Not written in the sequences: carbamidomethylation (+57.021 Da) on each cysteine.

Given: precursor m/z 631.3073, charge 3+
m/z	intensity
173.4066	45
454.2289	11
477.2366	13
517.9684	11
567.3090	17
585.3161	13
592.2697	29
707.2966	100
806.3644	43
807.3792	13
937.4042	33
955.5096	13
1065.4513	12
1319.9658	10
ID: EGAITLIEQMVN(deam)DSQSR - fairly high
Calculated mass: 1890.8993 Da; Explained intensity: 75%; Bond coverage: 6 of 16; Species: Ferrimicrobium acidiphilum
Assigned peaks:
  477.2366 y4
  592.2697 y5 +D
  707.2966 y6 +N(deam)
  806.3644 y7 +V
  937.4042 y8 +M
  1065.4513 y9 +Q
  955.5096 b9
  454.2289 b5-H2O
  567.3090 b6-H2O

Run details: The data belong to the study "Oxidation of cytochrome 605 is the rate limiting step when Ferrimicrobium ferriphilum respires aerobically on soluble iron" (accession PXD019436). This one is from Ferrimicrobium acidiphilum DSM 19497. Experimental condition: strain: DSM 19497; material: cells. Enzymatic digestion was performed using trypsin. Instrument: Orbitrap Fusion; fragmentation: HCD.